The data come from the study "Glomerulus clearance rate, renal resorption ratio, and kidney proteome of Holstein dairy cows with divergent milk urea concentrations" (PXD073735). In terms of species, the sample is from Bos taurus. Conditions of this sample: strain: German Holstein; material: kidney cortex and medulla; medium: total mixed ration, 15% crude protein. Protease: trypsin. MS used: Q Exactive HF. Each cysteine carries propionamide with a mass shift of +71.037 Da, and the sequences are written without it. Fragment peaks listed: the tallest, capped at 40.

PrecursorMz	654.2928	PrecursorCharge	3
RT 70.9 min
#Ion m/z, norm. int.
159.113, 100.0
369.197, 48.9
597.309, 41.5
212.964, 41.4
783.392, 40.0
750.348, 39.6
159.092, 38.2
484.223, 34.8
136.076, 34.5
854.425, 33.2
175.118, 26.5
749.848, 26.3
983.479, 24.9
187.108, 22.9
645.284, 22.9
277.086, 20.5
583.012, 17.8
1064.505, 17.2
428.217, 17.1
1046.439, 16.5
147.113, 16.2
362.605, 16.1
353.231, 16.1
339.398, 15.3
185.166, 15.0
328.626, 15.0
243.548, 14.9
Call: SVM[Oxidation]EPMCLEAWLDGHR (fairly confident)
Molecular formula: C83H129N23O26S3
Precursor mass error: -3.8 ppm
Bond coverage: 8 of 15
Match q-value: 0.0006
From protein: 3-hydroxyanthranilate 3,4-dioxygenase (HAAO, Q0VCA8)
Protein positions: 176-191
Stretches of unproven order: S1-V2, M3-E4, P5-E9, G14-H15
Ions assigned: 159.092 (imm W) | 159.113 (a2) | 175.118 (y1) | 187.108 (b2) | 277.086 (int M[Oxidation]E) | 369.197 (y3) | 484.223 (y4) | 597.309 (y5) | 749.848 (y12++) | 750.348 (y12++ isotope) | 783.392 (y6) | 854.425 (y7)